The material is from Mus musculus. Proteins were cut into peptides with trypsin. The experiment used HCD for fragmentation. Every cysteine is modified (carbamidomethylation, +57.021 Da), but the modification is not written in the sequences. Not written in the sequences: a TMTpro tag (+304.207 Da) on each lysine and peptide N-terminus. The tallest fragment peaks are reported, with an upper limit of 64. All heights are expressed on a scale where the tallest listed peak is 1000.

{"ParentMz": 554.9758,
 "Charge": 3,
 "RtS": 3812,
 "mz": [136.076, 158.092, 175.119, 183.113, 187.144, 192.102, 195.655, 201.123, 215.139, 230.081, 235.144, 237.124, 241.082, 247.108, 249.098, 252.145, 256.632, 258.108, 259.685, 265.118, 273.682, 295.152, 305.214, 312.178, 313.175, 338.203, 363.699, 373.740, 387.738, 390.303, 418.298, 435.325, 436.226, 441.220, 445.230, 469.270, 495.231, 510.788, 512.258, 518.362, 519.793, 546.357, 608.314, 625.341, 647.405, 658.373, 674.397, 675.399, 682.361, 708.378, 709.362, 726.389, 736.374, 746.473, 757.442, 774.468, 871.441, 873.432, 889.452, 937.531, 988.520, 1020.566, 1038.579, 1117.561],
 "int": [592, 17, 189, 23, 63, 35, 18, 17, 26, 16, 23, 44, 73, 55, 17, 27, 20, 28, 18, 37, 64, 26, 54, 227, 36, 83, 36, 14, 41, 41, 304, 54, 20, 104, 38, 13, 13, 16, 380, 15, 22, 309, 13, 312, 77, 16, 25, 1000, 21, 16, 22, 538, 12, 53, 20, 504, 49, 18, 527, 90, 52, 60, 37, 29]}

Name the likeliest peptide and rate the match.
1. LQEVYTLAEHR (confidence 0.99)

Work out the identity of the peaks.
175.119 y1, 312.178 y2, 441.220 y3, 512.258 y4, 256.632 y4++, 625.341 y5, 313.175 y5++, 726.389 y6, 363.699 y6++, 889.452 y7, 445.230 y7++, 988.520 y8, 1117.561 y9, 418.298 b1, 546.357 b2, 675.399 b3, 774.468 b4, 937.531 b5, 1038.579 b6, 158.092 y1-NH3, 295.152 y2-NH3, 495.231 y4-NH3, 608.314 y5-NH3, 708.378 y6-H2O, 709.362 y6-NH3, 871.441 y7-H2O, 436.226 y7-H2O++, 658.373 b3-NH3, 757.442 b4-NH3, 1020.566 b6-H2O, 390.303 a1, 518.362 a2, 647.405 a3, 746.473 a4, 187.144 int. TL-CO, 215.139 int. TL, 237.124 int. YT-CO, 247.108 int. YT-H2O, 258.108 int. QE, 265.118 int. YT, 136.076 immonium Y, 305.214 whole tag

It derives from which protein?
Importin-8 (Ipo8, Q7TMY7), residues 990 to 1000.